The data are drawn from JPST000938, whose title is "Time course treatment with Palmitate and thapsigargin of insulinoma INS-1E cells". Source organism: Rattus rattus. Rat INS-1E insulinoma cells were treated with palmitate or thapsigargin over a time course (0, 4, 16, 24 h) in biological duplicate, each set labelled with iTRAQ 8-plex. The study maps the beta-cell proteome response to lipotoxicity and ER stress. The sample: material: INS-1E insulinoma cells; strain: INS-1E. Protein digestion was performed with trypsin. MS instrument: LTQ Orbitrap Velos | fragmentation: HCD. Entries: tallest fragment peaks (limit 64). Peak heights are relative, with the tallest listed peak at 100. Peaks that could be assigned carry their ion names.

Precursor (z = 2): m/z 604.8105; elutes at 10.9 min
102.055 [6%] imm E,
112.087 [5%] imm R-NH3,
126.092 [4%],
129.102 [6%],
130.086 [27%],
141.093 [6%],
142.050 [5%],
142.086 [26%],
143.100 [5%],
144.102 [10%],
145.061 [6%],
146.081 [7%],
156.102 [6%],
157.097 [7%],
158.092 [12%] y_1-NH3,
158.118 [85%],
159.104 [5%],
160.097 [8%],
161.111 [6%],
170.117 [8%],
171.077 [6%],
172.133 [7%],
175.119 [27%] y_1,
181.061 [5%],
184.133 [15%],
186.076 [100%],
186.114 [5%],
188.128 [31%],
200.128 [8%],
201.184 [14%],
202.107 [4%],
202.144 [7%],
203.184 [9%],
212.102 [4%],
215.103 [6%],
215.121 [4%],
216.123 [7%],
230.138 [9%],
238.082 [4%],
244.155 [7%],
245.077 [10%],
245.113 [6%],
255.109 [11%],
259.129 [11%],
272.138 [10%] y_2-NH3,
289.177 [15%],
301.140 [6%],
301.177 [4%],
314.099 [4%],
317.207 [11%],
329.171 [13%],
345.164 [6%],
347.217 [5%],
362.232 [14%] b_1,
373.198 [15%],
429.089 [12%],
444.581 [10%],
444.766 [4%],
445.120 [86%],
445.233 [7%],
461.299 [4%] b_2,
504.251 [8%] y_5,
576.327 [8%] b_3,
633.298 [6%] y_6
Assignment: (+304.21)-GVDESGANR
Confidence in the match: good
PTMs: an iTRAQ 8-plex tag on the N-terminus
Formula: C41[13C]7H81N16[15N]O19
Calculated mass: 1207.6100 Da
Mass error: -2.9 ppm
Bonds covered: 5 of 8